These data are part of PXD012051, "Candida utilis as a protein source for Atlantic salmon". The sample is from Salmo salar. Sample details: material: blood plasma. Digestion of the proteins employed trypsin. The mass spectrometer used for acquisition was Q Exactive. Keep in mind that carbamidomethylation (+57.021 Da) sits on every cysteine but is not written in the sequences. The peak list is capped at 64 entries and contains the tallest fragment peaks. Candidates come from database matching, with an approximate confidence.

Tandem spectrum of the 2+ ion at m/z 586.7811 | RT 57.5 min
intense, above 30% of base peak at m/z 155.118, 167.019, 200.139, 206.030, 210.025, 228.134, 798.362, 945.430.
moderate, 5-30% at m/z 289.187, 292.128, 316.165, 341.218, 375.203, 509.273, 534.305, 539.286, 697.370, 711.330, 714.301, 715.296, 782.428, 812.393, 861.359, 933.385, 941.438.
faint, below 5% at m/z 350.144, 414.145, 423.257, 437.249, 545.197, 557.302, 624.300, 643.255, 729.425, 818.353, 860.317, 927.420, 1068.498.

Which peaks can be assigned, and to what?
289.187 -> y3 +AAK, 509.273 -> y5 +GY, 624.300 -> y6 +D, 711.330 -> y7 +S, 798.362 -> y8 +S, 945.430 -> y9 +F, 228.134 -> b2 +NL, 375.203 -> b3 +F, 927.420 -> y9-H2O, 200.139 -> a2, 292.128 -> internal-GYA

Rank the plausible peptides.
1. NLFSSDGYAAK 99%

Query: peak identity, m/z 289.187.
mz=289.187; ion=y3; description=the last 3 residues (AAK), charge 1+

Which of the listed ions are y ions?
y3, y5, y6, y7, y8 and y9.

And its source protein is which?
Serotransferrin-1 (tf1, P80426), residues 282 to 292; it is shared, with other genes numbering 5.

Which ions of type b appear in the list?
b2 and b3.